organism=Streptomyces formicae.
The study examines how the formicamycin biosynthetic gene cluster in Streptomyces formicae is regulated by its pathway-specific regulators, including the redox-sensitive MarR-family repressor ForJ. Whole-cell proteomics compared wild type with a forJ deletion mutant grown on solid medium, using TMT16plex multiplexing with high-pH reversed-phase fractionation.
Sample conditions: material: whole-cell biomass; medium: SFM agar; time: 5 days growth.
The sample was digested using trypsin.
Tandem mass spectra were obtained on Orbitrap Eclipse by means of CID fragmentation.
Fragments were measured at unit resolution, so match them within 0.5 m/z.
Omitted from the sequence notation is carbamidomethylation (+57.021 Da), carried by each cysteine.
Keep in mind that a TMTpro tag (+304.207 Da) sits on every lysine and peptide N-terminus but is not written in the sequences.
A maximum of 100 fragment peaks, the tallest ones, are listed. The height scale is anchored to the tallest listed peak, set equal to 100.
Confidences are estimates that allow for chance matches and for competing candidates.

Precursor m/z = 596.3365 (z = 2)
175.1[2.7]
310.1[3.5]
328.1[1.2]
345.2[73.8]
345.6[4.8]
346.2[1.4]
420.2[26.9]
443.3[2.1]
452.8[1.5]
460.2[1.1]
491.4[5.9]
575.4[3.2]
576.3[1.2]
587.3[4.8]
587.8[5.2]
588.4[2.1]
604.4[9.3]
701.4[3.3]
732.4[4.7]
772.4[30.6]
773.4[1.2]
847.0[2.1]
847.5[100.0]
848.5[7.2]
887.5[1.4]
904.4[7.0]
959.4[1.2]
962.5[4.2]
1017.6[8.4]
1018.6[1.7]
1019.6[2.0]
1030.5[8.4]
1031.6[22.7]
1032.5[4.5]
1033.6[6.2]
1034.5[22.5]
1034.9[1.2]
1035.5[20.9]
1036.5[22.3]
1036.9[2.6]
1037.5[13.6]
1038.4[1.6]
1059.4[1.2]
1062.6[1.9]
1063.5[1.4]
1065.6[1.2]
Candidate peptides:
1. DAIQDGIR, probability 0.99
Mods: only the fixed ones | Share of listed intensity explained: 63% | Cleavages seen: 7 of 7 | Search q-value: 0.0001 | Protein: Putative secreted protein (KY5_3505, A0A291QAL8) | Protein positions: 405-412 | Organism: Streptomyces formicae
Assignments: 175.1: y1; 345.2: y3; 701.4: y6; 772.4: y7; 420.2: b1; 491.4: b2; 604.4: b3; 732.4: b4; 847.5: b5; 904.4: b6; 1017.6: b7; 443.3: y4-NH3; 887.5: b6-NH3; 773.4: y7 isotope; 848.5: b5 isotope; 1018.6: b7 isotope